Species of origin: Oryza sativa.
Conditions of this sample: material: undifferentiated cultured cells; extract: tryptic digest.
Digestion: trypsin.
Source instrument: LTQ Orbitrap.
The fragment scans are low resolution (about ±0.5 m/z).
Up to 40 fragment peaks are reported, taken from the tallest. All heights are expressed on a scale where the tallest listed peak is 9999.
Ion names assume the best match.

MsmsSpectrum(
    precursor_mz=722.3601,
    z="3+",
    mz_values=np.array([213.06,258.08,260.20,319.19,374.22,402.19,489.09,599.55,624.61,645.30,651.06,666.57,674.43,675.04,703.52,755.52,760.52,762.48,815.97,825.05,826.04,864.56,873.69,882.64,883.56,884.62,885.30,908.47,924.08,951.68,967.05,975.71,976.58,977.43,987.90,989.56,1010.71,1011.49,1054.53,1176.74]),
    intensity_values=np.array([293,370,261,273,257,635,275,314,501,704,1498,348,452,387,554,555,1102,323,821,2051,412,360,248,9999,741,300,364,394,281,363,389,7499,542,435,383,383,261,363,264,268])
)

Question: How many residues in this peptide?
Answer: Residues: 19.

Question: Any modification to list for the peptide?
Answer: No reportable modification.

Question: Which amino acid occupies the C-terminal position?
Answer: K = lysine.

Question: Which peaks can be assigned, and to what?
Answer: y2 at 260.20; a4 at 374.22; b4 at 402.19; y16³⁺ at 651.06; y11²⁺ at 675.04; y12²⁺ at 703.52; y13²⁺ at 760.52; b14-H2O²⁺ at 762.48; y14-H2O²⁺ at 815.97; y14²⁺ at 825.05; y15²⁺ at 882.64; y16²⁺ at 975.71; y8 at 989.56; b11 at 1176.74

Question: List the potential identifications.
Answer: SGAWDENGVFIYTTLNHIK [almost certain]